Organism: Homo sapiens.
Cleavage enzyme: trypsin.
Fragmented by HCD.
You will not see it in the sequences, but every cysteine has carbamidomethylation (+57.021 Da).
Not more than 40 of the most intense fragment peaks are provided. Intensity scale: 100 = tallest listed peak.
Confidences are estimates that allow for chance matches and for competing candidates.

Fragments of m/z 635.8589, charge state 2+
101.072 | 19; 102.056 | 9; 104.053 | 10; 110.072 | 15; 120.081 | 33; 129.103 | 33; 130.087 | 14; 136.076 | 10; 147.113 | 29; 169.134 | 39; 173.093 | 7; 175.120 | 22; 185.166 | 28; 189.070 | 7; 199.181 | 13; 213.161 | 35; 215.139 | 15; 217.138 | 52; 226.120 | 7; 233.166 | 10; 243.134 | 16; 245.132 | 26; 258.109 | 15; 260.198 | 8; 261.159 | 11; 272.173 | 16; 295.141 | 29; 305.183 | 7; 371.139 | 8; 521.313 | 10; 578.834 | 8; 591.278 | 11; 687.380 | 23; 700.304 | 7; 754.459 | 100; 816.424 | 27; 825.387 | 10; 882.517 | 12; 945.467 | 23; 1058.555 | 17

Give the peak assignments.
102.06 -> immonium E; 175.12 -> y_1; 185.17 -> a_2; 213.16 -> b_2; 272.17 -> y_2; 687.38 -> y_7; 816.42 -> y_8; 945.47 -> y_9; 1058.56 -> y_10

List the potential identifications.
VLLEEGSATVPR [90%]

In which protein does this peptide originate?
Interferon-induced GTP-binding protein Mx2 (MX2, P20592), residues 358 to 369.

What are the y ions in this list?
y1, y2, y7, y8, y9 and y10.

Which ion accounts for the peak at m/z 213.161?
The peak at m/z 213.161 belongs to b_2, i.e. the first 2 residues (VL), charge 1+.

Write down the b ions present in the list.
b2.